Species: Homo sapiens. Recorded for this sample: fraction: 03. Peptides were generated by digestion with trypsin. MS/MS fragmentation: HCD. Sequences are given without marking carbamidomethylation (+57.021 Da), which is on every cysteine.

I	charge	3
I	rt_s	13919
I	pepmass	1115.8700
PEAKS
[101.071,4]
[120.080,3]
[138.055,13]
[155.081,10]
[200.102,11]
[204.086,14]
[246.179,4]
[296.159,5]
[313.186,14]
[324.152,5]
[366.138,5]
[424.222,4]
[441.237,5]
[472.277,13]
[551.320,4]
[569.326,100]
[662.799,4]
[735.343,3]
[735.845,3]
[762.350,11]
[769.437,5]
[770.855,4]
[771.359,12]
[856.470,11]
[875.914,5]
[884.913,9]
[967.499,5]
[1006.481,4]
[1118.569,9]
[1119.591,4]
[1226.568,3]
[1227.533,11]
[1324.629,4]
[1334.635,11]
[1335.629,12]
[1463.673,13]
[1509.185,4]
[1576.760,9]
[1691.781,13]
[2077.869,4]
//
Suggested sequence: QALQEEFFHNPQAIDIESEDFSSLPPEVK with an M+1 precursor - highly likely
PTMs: none; Chemical formula: C150H222N36O51; Calculated monoisotopic mass: 3343.5885 Da; Bond coverage: 15 of 28; From protein: DNA excision repair protein ERCC-5 (ERCC5, P28715); Position in protein: 173-201; Neutral mass: 3344.588 Da (M+1 peak)
Fragment ions: a1 = 101.071; imm(F) = 120.080; b2 = 200.102; y2 = 246.179; b3-NH3 = 296.159; b3 = 313.186; internal-PPE = 324.152; b4-NH3 = 424.222; b4 = 441.237; y4 = 472.277; y5-H2O = 551.320; y5 = 569.326; b11-NH3²⁺ = 662.799; b12²⁺ = 735.343; b12²⁺ iso1 = 735.845; b13-NH3²⁺ = 762.350; y7 = 769.437; b13²⁺ = 770.855; b13²⁺ iso1 = 771.359; y8 = 856.470; b15-H2O²⁺ = 875.914; b15²⁺ = 884.913; y10 = 1118.569; b10-H2O = 1226.568; b10-NH3 = 1227.533; y12 = 1334.635; y12 iso1 = 1335.629; y13 = 1463.673; y14 = 1576.760; y15 = 1691.781